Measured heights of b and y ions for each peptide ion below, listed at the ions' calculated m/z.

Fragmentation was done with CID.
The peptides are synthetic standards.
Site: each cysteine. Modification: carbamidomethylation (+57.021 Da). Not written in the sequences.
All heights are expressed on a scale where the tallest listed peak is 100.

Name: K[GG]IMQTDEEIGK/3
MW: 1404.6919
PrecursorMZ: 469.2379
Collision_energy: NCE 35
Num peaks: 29
147.113 5 y1
159.113 2 y3 2+
204.134 37 y2
223.634 3 y4 2+
244.138 7 b3 2+
288.155 15 y5 2+
308.168 29 b4 2+
317.218 35 y3
345.669 23 y6 2+
356.229 54 b2
358.692 54 b5 2+
396.193 46 y7 2+
416.205 100 b6 2+
446.261 41 y4
460.222 93 y8 2+
480.726 8 b7 2+
487.270 27 b3
525.742 26 y9 2+
545.248 24 b8 2+
575.304 94 y5
582.284 8 y10 2+
601.790 45 b9 2+
615.328 37 b4
630.300 20 b10 2+
690.330 69 y6
716.376 11 b5
791.378 36 y7
831.403 2 b6
919.437 2 y8

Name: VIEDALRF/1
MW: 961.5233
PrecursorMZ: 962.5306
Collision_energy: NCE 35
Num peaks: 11
322.187 2 y2
342.202 1 b3
435.271 2 y3
457.229 4 b4
506.309 100 y4
528.266 10 b5
621.336 44 y5
641.350 7 b6
750.378 4 y6
797.452 46 b7
863.462 3 y7

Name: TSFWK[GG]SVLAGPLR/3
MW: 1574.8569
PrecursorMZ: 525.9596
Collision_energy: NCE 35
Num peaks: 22
189.087 2 b2
193.132 1 y3 2+
257.161 2 y5 2+
313.703 18 y6 2+
336.155 4 b3
385.256 22 y3
406.753 2 y8 2+
442.277 100 y4
475.740 32 b7 2+
513.314 51 y5
532.282 4 b8 2+
567.801 54 b9 2+
596.311 13 b10 2+
620.862 5 y10 2+
626.398 42 y6
694.396 15 y11 2+
725.467 1 y7
737.912 1 y12 2+
764.373 6 b5
851.405 2 b6
950.473 8 b7
1063.557 1 b8

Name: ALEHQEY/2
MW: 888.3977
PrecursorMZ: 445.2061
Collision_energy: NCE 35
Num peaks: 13
182.081 54 y1
185.128 22 b2
311.124 2 y2
314.171 2 b3
354.669 9 b6 2+
409.688 7 y6 2+
439.182 1 y3
451.230 2 b4
576.241 7 y4
579.289 10 b5
705.284 63 y5
708.331 100 b6
818.368 2 y6

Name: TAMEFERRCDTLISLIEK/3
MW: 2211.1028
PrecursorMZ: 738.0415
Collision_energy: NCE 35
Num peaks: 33
276.155 5 y2
304.133 1 b3
389.239 4 y3
433.175 2 b4
458.789 2 y8 2+
502.324 3 y4
511.248 2 b8 2+
516.303 3 y9 2+
580.244 1 b5
589.356 5 y5
591.263 3 b9 2+
596.318 2 y10 2+
648.777 80 b10 2+
674.369 5 y11 2+
699.300 3 b11 2+
702.440 8 y6
709.286 6 b6
752.419 11 y12 2+
755.842 3 b12 2+
812.385 15 b13 2+
815.524 8 y7
816.941 2 y13 2+
855.901 18 b14 2+
865.387 1 b7
890.475 9 y14 2+
912.443 71 b15 2+
916.571 28 y8
954.996 9 y15 2+
968.985 94 b16 2+
1020.516 5 y16 2+
1031.598 1 y9
1033.506 100 b17 2+
1296.546 2 b10

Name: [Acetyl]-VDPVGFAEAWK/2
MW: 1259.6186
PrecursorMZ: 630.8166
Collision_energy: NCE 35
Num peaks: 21
257.113 2 b2
333.192 3 y2
354.166 3 b3
404.229 4 y3
453.234 5 b4
454.237 1 y8 2+
502.764 100 y9 2+
510.256 14 b5
533.272 6 y4
560.277 59 y10 2+
604.309 31 y5
657.324 19 b6
728.361 5 b7
751.377 7 y6
808.399 16 y7
857.404 2 b8
907.467 2 y8
928.441 5 b9
1004.520 7 y9
1114.520 8 b10
1119.547 3 y10

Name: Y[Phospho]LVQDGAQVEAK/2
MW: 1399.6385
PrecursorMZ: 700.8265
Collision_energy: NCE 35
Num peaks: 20
218.150 6 y2
347.193 19 y3
357.121 43 b2
446.261 22 y4
456.189 50 b3
473.235 7 y9 2+
522.770 24 y10 2+
574.320 24 y5
579.312 3 y11 2+
584.248 23 b4
645.357 9 y6
756.296 5 b6
817.405 90 y8
827.333 18 b7
945.464 100 y9
955.392 18 b8
1044.532 37 y10
1054.460 33 b9
1183.503 19 b10
1254.540 11 b11

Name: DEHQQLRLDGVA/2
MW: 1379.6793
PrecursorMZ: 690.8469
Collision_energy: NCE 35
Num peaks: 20
382.136 4 b3
454.223 4 b7 2+
474.256 1 y5
500.283 2 y9 2+
510.194 8 b4
510.765 2 b8 2+
568.278 55 b9 2+
596.789 42 b10 2+
630.357 9 y6
633.333 20 y11 2+
638.253 8 b5
646.323 100 b11 2+
743.441 9 y7
751.337 6 b6
871.500 10 y8
907.438 4 b7
999.558 9 y9
1020.522 3 b8
1135.549 2 b9
1192.571 2 b10

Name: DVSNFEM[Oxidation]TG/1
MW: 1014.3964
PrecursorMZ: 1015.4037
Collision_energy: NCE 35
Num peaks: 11
324.122 2 y3
416.178 2 b4
453.165 12 y4
563.246 13 b5
600.233 15 y5
692.289 23 b6
714.276 25 y6
801.308 45 y7
839.324 54 b7
900.377 2 y8
940.372 100 b8

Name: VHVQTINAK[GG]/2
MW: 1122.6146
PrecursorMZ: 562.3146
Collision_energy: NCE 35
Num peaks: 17
232.634 4 b4 2+
237.135 52 b2
261.156 80 y1
332.193 61 y2
336.203 37 b3
432.240 38 b8 2+
446.236 100 y3
464.262 26 b4
512.780 25 y8 2+
565.309 1 b5
660.367 64 y5
678.393 75 b6
788.426 14 y6
792.436 55 b7
863.473 78 b8
887.495 77 y7
1024.553 1 y8

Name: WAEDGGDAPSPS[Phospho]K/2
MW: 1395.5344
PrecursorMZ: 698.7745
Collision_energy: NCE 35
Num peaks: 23
258.124 38 b2
314.111 1 y2
387.166 24 b3
419.671 1 y8 2+
498.196 18 y4
502.193 33 b4
505.695 1 y10 2+
559.215 12 b5
570.216 14 y11 2+
595.249 100 y5
605.735 10 y12 2+
616.236 11 b6
666.286 82 y6
731.263 38 b7
781.313 22 y7
802.300 31 b8
838.334 26 y8
895.356 66 y9
899.353 3 b9
1010.383 54 y10
1139.425 34 y11
1210.462 13 y12
1250.436 3 b12

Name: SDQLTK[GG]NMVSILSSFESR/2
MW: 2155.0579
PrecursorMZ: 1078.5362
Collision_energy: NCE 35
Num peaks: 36
391.194 5 y3
444.209 1 b4
538.262 9 y4
545.257 12 b5
625.294 21 y5
685.343 1 y12 2+
712.326 55 y6
766.393 2 b13 2+
787.394 11 b6
806.412 2 y13 2+
825.410 64 y7
856.935 6 y14 2+
883.443 2 b15 2+
901.437 3 b7
913.477 5 y15 2+
938.494 16 y8
947.964 8 b16 2+
977.507 11 y16 2+
991.480 2 b17 2+
1025.526 100 y9
1032.478 9 b8
1035.020 3 y17 2+
1124.595 29 y10
1131.546 27 b9
1218.578 6 b10
1255.635 20 y11
1331.662 19 b11
1369.678 36 y12
1444.746 22 b12
1531.778 7 b13
1611.816 21 y13
1618.811 3 b14
1712.864 13 y14
1765.879 3 b15
1894.922 8 b16
1981.953 6 b17

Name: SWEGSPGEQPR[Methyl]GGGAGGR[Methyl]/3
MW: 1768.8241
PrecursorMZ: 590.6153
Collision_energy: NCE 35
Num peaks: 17
246.156 13 y2
274.119 35 b2
403.161 15 b3
406.728 7 y9 2+
431.236 3 y5
460.183 4 b4
470.757 8 y10 2+
535.279 2 y11 2+
545.279 1 y7
547.215 17 b5
563.789 4 y12 2+
612.316 94 y13 2+
613.283 42 b11 2+
655.832 15 y14 2+
684.342 100 y15 2+
748.864 82 y16 2+
812.449 2 y9

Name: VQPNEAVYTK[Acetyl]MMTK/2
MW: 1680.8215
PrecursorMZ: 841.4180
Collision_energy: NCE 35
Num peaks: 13
510.241 2 y4
639.310 1 b6
680.347 2 y5
727.855 100 y12 2+
738.378 3 b7
781.395 3 y6
791.884 1 y13 2+
901.441 1 b8
944.458 7 y7
1043.526 3 y8
1114.563 3 y9
1243.606 1 y10
1454.702 20 y12